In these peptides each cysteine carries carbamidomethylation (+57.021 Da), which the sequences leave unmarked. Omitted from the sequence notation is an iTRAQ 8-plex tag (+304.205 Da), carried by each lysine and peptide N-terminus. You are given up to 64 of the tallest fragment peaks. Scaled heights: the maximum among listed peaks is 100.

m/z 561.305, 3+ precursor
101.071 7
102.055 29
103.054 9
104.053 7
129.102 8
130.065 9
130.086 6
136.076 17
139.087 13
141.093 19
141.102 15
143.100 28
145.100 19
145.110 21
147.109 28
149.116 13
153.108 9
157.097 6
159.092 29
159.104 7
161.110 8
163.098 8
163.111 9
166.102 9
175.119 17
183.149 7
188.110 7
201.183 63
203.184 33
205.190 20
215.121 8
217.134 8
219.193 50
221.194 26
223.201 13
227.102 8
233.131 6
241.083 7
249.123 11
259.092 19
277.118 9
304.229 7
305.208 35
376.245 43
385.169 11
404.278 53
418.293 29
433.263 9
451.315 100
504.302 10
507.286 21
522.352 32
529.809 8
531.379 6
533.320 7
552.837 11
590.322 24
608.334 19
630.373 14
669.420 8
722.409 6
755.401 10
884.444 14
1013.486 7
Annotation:
* 451.32 = y1
* 522.35 = y2
* 669.42 = y3
* 376.25 = b1
* 507.29 = b2
* 608.33 = b3
* 755.40 = b4
* 884.44 = b5
* 1013.49 = b6
* 590.32 = b3-H2O
* 102.06 = imm. E
* 104.05 = imm. M
* 305.21 = tag ion
Putative peptide: AMTFEEFAK (99%)
Modified residues: only the fixed ones
Monoisotopic mass: 1680.9007 Da
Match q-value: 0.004

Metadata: Biological source: Microcystis aeruginosa. Recorded for this sample: strain: FACHB-905; material: cells; medium: BG-11 with varied phosphorus; time: 7 days; mixed conditions: phosphorus 5.4 mg/L (2 replicates), 0.054 mg/L (3 replicates), 0 mg/L (3 replicates); fraction: SCX fraction 6. Proteins were digested with trypsin. Spectra were recorded on Q Exactive HF using HCD fragmentation.